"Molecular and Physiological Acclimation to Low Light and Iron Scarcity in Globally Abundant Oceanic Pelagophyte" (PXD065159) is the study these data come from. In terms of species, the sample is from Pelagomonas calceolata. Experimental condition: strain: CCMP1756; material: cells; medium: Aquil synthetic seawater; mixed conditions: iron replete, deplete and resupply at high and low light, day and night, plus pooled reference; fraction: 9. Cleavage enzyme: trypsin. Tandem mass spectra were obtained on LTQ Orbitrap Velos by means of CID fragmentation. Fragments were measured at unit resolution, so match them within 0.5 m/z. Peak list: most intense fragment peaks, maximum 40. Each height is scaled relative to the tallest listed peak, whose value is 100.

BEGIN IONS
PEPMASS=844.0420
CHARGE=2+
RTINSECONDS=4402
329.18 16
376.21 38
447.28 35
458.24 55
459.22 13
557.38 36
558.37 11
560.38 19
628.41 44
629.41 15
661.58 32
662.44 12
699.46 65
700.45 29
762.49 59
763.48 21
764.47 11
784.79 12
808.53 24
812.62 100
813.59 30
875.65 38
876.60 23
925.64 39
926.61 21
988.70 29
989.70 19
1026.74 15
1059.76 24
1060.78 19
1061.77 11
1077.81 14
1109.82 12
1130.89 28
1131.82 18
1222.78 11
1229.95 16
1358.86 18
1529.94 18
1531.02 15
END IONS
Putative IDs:
1. [+229.1629]-VEVAALLTTLAK[+229.1629] (prob. 99%)
Modified residues: a TMT 6/10/11-plex tag on the N-terminus and a TMT 6/10/11-plex tag on K12
Elemental formula: C72[13C]8H141N15[15N]2O21
Mass error: -0.2 ppm
Intensity explained: 89%
Bond coverage: 11 of 11
Measured neutral mass: 1686.069 Da
Order not shown by the fragments: none
Ions assigned: 329.18 [b1], 376.21 [y1], 447.28 [y2], 458.24 [b2], 459.22 [b2 iso1], 557.38 [b3], 558.37 [b3 iso1], 560.38 [y3], 628.41 [b4], 629.41 [b4 iso1], 661.58 [y4], 662.44 [y4 iso1], 699.46 [b5], 700.45 [b5 iso1], 762.49 [y5], 763.48 [y5 iso1], 812.62 [b6], 813.59 [b6 iso1], 875.65 [y6], 876.60 [y6 iso1], 925.64 [b7], 926.61 [b7 iso1], 988.70 [y7], 989.70 [y7 iso1], 1026.74 [b8], 1059.76 [y8], 1060.78 [y8 iso1], 1130.89 [y9], 1131.82 [y9 iso1], 1222.78 [b10-H2O], 1229.95 [y10], 1358.86 [y11]